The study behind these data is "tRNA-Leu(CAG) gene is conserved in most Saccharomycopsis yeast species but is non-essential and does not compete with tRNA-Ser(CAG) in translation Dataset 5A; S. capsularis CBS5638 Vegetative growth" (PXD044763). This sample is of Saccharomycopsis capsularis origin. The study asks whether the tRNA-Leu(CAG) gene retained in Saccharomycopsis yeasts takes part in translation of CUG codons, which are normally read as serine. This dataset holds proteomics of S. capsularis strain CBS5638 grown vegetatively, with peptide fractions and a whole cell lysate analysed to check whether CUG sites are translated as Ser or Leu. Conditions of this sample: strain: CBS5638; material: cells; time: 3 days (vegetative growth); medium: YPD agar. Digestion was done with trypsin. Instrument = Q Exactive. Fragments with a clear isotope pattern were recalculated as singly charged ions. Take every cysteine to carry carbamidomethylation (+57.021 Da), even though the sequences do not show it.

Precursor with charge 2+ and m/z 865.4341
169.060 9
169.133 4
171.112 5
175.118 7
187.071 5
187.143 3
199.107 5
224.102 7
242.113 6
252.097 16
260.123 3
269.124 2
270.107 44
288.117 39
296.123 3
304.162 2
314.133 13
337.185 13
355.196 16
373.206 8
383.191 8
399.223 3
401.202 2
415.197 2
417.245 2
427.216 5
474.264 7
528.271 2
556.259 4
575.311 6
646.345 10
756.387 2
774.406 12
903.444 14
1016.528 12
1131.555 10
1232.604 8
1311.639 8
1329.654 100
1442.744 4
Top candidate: EGTIPTDLEQATGLER [0.99]
Mods: none | Theoretical neutral mass: 1728.8530 Da | Mass error: +0.4 ppm | Intensity explained: 83% | Order taken from the database: E1-G2
Fragment assignments:
| m/z | ion |
|---|---|
| 175.118 | y(1) |
| 304.162 | y(2) |
| 417.245 | y(3) |
| 474.264 | y(4) |
| 575.311 | y(5) |
| 646.345 | y(6) |
| 774.406 | y(7) |
| 903.444 | y(8) |
| 1016.528 | y(9) |
| 1131.555 | y(10) |
| 1232.604 | y(11) |
| 1329.654 | y(12) |
| 1442.744 | y(13) |
| 187.071 | b(2) |
| 288.117 | b(3) |
| 401.202 | b(4) |
| 756.387 | y(7)-H2O |
| 1311.639 | y(12)-H2O |
| 169.060 | b(2)-H2O |
| 270.107 | b(3)-H2O |
| 383.191 | b(4)-H2O |
| 260.123 | a(3) |
| 373.206 | a(4) |
| 171.112 | internal-GL |
| 199.107 | internal-PT |
| 296.123 | internal-PTD-H2O |
| 314.133 | internal-PTD |
| 427.216 | internal-IPTD |
| 556.259 | internal-PTDLE |